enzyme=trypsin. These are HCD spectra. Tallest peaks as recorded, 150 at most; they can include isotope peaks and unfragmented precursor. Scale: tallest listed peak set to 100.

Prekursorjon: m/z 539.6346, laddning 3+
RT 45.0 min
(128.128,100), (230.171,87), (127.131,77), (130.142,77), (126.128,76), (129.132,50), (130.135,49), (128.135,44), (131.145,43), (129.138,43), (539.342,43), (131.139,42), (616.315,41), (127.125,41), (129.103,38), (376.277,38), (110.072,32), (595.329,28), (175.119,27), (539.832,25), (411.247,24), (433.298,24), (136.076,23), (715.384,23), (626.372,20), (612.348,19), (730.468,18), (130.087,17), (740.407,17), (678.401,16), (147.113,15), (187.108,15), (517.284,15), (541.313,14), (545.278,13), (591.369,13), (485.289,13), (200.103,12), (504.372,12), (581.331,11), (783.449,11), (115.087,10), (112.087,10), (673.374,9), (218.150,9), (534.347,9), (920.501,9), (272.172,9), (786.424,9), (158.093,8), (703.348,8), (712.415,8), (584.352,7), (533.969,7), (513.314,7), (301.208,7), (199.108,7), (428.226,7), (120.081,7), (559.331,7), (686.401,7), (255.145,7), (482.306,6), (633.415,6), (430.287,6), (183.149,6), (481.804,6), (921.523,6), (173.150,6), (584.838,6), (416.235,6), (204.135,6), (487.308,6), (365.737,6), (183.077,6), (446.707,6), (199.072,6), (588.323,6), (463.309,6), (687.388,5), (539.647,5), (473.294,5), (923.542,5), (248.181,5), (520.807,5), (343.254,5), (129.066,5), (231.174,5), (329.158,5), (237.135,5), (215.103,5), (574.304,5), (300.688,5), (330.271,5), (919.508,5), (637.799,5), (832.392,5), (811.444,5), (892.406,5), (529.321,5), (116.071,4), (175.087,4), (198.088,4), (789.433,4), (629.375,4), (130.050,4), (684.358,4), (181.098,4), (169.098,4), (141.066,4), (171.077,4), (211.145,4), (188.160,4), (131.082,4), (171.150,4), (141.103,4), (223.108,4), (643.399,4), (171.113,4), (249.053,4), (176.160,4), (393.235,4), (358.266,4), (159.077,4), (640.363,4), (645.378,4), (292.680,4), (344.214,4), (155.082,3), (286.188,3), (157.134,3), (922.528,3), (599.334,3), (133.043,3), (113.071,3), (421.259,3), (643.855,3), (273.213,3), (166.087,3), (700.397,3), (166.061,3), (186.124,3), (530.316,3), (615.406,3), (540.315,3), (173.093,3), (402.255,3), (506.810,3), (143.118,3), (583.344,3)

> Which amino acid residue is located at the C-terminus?
Lysine, written K.

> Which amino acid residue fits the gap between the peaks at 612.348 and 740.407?
The gap equals 128.059 and corresponds to glutamine (Q), which has a residue mass of 128.059.

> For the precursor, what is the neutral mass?
The expression (m/z − 1.00728) × 3 evaluates to 1615.882 Da.

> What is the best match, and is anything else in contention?
GRDVIAQAQSGTGK[+229.1629] - almost certain

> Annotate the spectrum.
376.277: y1
433.298: y2
534.347: y3
591.369: y4
678.401: y5
329.158: b3
428.226: b4
541.313: b5
612.348: b6
740.407: b7
811.444: b8
358.266: y1-H2O
789.433: y6-NH3
513.314: a5
584.352: a6
712.415: a7
783.449: a8
112.087: immonium R-NH3
230.171: intact tag
126.128: reporter ion
127.125: reporter ion
127.131: reporter ion
128.128: reporter ion
128.135: reporter ion
129.132: reporter ion
129.138: reporter ion
130.135: reporter ion
130.142: reporter ion
131.139: reporter ion
131.145: reporter ion
231.174: intact tag iso1

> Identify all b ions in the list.
b3, b4, b5, b6, b7 and b8.